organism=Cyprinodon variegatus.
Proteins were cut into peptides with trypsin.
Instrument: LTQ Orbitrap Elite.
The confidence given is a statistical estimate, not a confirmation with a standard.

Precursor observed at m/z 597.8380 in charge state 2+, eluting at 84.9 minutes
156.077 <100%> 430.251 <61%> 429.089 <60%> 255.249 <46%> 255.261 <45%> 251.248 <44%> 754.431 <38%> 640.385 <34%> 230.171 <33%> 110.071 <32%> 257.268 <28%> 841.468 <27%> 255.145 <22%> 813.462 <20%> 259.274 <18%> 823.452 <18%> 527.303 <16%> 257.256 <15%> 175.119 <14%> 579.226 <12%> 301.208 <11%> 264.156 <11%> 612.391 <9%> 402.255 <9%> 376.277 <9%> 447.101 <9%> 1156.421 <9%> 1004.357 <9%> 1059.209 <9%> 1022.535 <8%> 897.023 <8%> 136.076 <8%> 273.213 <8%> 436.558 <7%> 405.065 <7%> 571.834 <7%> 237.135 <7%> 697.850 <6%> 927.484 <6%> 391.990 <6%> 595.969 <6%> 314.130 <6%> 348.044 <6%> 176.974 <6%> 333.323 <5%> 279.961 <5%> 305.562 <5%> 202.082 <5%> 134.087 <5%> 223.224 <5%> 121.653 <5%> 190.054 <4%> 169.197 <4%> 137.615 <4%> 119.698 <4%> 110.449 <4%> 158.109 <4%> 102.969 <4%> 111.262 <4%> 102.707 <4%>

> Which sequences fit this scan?
(+229.16)-AEPLNSVVH
Probability correct: 99%
Close rivals: -

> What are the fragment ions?
y1 at 156.08 | y2 at 255.15 | b1 at 301.21 | b2 at 430.25 | b3 at 527.30 | b4 at 640.39 | b5 at 754.43 | b6 at 841.47 | y2-H2O at 237.14 | b6-H2O at 823.45 | a1 at 273.21 | a2 at 402.26 | a4 at 612.39 | a6 at 813.46 | int NS at 202.08 | imm H at 110.07 | intact tag at 230.17